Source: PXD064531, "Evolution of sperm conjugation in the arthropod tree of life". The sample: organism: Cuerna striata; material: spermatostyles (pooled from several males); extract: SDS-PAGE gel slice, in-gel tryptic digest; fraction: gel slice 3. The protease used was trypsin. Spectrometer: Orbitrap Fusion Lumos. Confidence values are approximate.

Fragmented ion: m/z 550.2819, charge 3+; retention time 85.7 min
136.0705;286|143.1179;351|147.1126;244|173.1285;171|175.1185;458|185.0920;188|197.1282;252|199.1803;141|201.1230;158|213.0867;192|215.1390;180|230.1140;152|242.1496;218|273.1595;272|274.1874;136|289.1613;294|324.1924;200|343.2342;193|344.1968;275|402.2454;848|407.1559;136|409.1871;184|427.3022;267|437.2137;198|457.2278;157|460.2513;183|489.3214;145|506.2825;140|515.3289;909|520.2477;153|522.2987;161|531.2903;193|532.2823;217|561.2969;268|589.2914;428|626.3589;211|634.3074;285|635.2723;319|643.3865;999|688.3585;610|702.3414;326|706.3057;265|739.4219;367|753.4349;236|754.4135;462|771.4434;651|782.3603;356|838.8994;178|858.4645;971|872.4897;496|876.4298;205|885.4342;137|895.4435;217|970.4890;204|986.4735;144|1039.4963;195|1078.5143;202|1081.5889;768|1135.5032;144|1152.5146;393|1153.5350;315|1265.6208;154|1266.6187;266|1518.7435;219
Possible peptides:
1. FGSDLDAATQQLLNR [firm, 99%]
Molecular formula: C70H113N21O25; Theoretical neutral mass: 1647.8216 Da; Precursor mass error: +1.3 ppm; Backbone bonds with an ion: 10 of 14; Neutral mass: 1647.824 Da
Assigned peaks: 175.1185 is y1 | 289.1613 is y2 | 402.2454 is y3 | 407.1559 is b4 | 515.3289 is y4 | 626.3589 is y5-NH3 | 635.2723 is b6 | 643.3865 is y5 | 706.3057 is b7 | 754.4135 is y6-NH3 | 771.4434 is y6 | 872.4897 is y7